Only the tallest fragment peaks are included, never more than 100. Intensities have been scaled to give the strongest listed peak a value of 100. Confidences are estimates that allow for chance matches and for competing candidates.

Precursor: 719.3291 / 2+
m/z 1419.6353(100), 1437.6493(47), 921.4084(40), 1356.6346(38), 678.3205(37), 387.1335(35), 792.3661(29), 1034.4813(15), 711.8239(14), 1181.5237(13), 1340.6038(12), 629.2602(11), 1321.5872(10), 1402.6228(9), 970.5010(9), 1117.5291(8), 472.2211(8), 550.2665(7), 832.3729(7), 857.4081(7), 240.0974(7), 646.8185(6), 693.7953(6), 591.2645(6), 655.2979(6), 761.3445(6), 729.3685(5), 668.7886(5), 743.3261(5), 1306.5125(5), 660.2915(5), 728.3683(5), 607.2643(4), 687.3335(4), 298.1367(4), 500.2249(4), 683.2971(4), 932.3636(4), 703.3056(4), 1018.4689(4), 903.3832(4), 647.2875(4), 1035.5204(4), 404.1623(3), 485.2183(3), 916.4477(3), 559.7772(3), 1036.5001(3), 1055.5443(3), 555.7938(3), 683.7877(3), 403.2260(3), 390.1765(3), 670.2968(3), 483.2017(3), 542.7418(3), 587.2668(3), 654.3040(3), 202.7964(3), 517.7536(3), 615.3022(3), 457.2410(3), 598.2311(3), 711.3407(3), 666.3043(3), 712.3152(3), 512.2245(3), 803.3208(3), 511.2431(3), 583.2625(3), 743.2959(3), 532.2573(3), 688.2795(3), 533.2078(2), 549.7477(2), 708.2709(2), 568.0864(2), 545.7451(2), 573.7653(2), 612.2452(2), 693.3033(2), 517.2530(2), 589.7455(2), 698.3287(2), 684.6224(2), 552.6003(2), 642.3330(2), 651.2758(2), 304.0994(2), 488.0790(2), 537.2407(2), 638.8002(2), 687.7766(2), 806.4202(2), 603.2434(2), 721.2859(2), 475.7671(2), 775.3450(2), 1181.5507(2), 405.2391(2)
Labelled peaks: precursor 1437.6493, y7 921.4084, y5 678.3205, b3-NH3 387.1335, y6 792.3661, y8 1034.4813, y9 1181.5237, b5-NH3 629.2602, y8-CH4SO 970.5010, y9-CH4SO 1117.5291, y4 550.2665, y7-CH4SO 857.4081, b2-NH3 240.0974, y9²⁺ 591.2645, y10²⁺ 655.2979, y6-CH4SO 728.3683, b4-NH3 500.2249, y7-H2O 903.3832, b3 404.1623, y3 403.2260, y8²⁺ 517.7536, b6-NH3 743.2959, y4-H2O 532.2573, b4 517.2530, y6-NH3 775.3450
Leading candidate: QQM[+15.9949]LENQM[+15.9949]EVR [99%]
Mods: oxidation on M3 and oxidation on M8
Formula: C56H96N18O22S2
Precursor error: +3.4 ppm
Bonds covered: 8 of 10
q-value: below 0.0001
Species: Homo sapiens
Observed mass: 1436.644 Da

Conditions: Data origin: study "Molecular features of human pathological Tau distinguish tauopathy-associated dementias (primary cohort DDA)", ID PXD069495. Species: Homo sapiens. Recorded for this sample: material: cerebral cortex; clinical group: chronic traumatic encephalopathy; extract: sarkosyl-insoluble fraction. The proteins were cleaved with trypsin. MS used: timsTOF Pro.